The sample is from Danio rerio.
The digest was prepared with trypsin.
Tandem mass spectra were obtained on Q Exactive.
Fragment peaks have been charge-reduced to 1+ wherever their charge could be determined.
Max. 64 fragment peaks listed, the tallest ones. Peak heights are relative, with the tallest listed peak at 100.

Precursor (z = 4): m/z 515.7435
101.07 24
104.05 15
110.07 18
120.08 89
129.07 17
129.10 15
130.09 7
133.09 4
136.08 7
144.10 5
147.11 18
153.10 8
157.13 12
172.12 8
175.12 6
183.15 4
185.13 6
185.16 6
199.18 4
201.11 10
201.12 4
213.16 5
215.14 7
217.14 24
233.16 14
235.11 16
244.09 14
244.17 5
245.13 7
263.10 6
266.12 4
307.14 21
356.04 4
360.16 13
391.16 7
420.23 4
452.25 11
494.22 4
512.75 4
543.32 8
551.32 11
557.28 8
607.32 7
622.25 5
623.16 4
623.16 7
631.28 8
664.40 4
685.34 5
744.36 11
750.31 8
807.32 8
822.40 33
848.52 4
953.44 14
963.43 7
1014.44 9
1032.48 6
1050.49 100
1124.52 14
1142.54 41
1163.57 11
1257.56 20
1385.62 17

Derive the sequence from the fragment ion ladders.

For the precursor at m/z 515.7435 in charge state 4+, the neutral mass is 2058.945 Da.

Reading the y ions from the C-terminus, with water plus a proton (19.018) as the start:
y1 147.11: +128.09 = K
y2 307.14: +160.03 = C(+57.02)
y3 420.23: +113.09 = L/I
y4 557.28: +137.05 = H
y5 685.34: +128.06 = Q
y6 822.40: +137.06 = H
y7 953.44: +131.04 = M
y8 1050.49: +97.05 = P
y9 1163.57: +113.08 = L/I
Difference between MH+ and the last y ion: 896.38 = a stretch that the mass alone does not identify

The b ladder begins at 1.007 (a proton) and is read from the N-terminus:
b2 245.13: +244.12 = possibly F + P, or L/I + M (order not shown)
b3 360.16: +115.03 = D
b5 622.25: +262.09 = possibly D + F, or M + M (order not shown)
b6 750.31: +128.06 = Q

b 750.31 plus y 1163.57 differs from the neutral mass plus two protons by 147.08 = F

Reading, N- to C-terminus: <gap 244.12>D<gap 262.09>QFLPMHQHLC(+57.02)K (unresolved stretches are given as masses). Read L as L or I.

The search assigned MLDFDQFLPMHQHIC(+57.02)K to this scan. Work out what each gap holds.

244.12 = ML (calculated 244.125)
262.09 = FD (calculated 262.095)
Total: 2058.948 Da calculated, 2058.945 Da from the precursor.

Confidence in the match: 99%
Peak labels: [(101.07, "imm(Q)"), (104.05, "imm(M)"), (110.07, "imm(H)"), (120.08, "imm(F)"), (129.10, "y1-H2O"), (130.09, "y1-NH3"), (147.11, "y1"), (217.14, "a2"), (235.11, "internal-DF-CO"), (244.09, "internal-DQ"), (245.13, "b2"), (263.10, "internal-DF"), (266.12, "internal-HQ"), (307.14, "y2"), (360.16, "b3"), (391.16, "internal-FDQ"), (420.23, "y3"), (494.22, "internal-PMHQ"), (557.28, "y4"), (622.25, "b5"), (631.28, "internal-PMHQH"), (685.34, "y5"), (744.36, "internal-PMHQHI"), (750.31, "b6"), (822.40, "y6"), (953.44, "y7"), (1050.49, "y8"), (1163.57, "y9")]